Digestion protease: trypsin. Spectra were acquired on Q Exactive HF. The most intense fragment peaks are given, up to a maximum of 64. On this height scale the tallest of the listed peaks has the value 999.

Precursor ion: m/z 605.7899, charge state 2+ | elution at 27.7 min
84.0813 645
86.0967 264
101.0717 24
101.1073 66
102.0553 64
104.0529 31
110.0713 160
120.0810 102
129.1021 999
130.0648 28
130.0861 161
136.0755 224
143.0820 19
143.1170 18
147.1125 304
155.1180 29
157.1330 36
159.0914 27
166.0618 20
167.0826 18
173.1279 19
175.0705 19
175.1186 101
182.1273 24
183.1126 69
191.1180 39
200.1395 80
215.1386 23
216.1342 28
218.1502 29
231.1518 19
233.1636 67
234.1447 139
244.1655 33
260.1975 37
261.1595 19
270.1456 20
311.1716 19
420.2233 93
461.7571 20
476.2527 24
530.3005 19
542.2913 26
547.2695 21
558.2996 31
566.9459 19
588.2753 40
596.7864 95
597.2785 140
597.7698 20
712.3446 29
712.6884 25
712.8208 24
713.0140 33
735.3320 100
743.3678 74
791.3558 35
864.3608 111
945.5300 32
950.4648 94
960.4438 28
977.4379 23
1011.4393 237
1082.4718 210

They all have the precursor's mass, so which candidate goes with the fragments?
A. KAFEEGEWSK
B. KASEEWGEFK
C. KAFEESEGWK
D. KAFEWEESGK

A: KAFEEGEWSK.

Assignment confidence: 99%
Peaks accounted for: immonium K-NH3 (84.0813) | a1 (101.1073) | immonium E (102.0553) | immonium F (120.0810) | y1-H2O (129.1021) | y1-NH3 (130.0861) | y1 (147.1125) | immonium W (159.0914) | b2-H2O (182.1273) | b2-NH3 (183.1126) | b2 (200.1395) | y2-H2O (216.1342) | y2 (234.1447) | y3 (420.2233) | b4 (476.2527) | precursor-H2O++ (596.7864) | precursor-NH3++ (597.2785) | y6 (735.3320) | b7 (791.3558) | y7 (864.3608) | b8 (977.4379) | y8 (1011.4393) | y9 (1082.4718)